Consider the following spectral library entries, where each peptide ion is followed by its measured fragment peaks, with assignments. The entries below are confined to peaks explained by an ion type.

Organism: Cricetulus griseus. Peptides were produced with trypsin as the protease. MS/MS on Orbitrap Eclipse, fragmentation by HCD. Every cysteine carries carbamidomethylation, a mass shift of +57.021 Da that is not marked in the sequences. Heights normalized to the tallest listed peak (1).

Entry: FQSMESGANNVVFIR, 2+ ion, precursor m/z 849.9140
175.12 0.245 [y1]
191.08 0.082 [internal SM-CO]
198.09 0.031 [internal QS-H2O]
216.10 0.045 [internal QS]
219.08 0.075 [internal SM]
219.15 0.059 [internal VF-CO]
247.14 0.038 [internal VF]
248.14 0.039 [a2]
259.11 0.194 [b2-NH3]
261.09 0.027 [internal ME]
276.13 0.682 [b2]
288.20 0.113 [y2]
330.11 0.043 [internal SME-H2O]
345.16 0.209 [b3-H2O]
348.12 0.079 [internal SME]
363.17 0.325 [b3]
435.27 0.349 [y3]
476.19 0.077 [b4-H2O]
534.34 0.220 [y4]
623.24 0.045 [b5]
633.41 0.051 [y5]
747.45 0.091 [y6]
767.38 0.074 [y14-H2O++]
841.41 0.035 [precursor-NH3++]
861.49 0.233 [y7]
932.53 0.130 [y8]
989.55 0.455 [y9]
1076.58 0.865 [y10]
1205.63 0.526 [y11]
1336.67 0.249 [y12]
1405.69 0.050 [y13-H2O]
1406.70 0.070 [y13-H2O iso1]
1423.70 1.000 [y13]
1534.72 0.039 [y14-NH3]
Reliability: 99%

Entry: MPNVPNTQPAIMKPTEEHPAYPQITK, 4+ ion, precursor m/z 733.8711
212.10 0.486 [internal PN]
229.10 0.119 [b2]
248.16 0.140 [y2]
260.14 0.065 [internal MK]
282.18 0.113 [internal PAI]
311.17 0.291 [internal PNV]
313.15 0.095 [internal PNT]
343.14 0.400 [b3]
414.22 0.334 [a4]
441.21 0.205 [internal PNTQ]
442.21 0.450 [b4]
459.26 0.244 [y8++]
541.32 0.080 [internal PAIMK]
586.36 0.271 [y5]
653.31 0.070 [b6]
684.36 0.214 [y18+++]
749.42 0.101 [y6]
755.88 0.298 [y13++]
819.93 0.132 [y14++]
820.44 0.186 [y14++ iso1]
831.10 0.582 [y22+++]
831.43 1.000 [y22+++ iso1]
854.41 0.059 [a8]
864.11 0.058 [y23+++]
864.45 0.113 [y23+++ iso1]
882.41 0.161 [b8]
885.45 0.149 [y15++]
917.51 0.456 [y8]
941.99 0.099 [y16++]
1026.03 0.645 [y18++]
1246.14 0.065 [y22++]
1246.64 0.116 [y22++ iso1]
1510.74 0.206 [y13]
Reliability: 99%

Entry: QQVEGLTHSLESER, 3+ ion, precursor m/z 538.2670
175.12 0.252 [y1]
183.11 0.069 [internal SL-H2O]
201.12 0.167 [internal SL]
229.12 0.117 [internal VE]
239.11 0.266 [b2-H2O]
240.10 0.531 [b2-NH3]
257.12 0.085 [b2]
286.14 0.090 [internal VEG]
339.17 0.173 [b3-NH3]
391.19 0.135 [y3]
420.20 0.093 [y7-H2O++]
429.21 0.351 [y7++]
438.22 0.081 [b8-H2O++]
470.73 0.110 [y8-H2O++]
479.73 0.295 [y8++]
481.74 0.141 [b9-H2O++]
520.23 0.229 [y4]
524.25 0.056 [b5-H2O]
532.26 0.813 [precursor-H2O+++]
536.27 0.084 [y9++]
555.78 0.088 [y10-H2O++]
564.79 0.539 [y10++]
603.29 0.046 [b11-NH3++]
620.30 0.477 [y11-H2O++]
629.30 0.618 [y11++]
633.32 0.323 [y5]
637.33 0.175 [b6-H2O]
669.83 0.069 [y12-H2O++]
678.84 0.344 [y12++]
679.34 0.363 [y12++ iso1]
702.35 0.073 [y6-H2O]
720.35 1.000 [y6]
738.37 0.170 [b7-H2O]
857.41 0.227 [y7]
958.45 0.207 [y8]
Reliability: 99%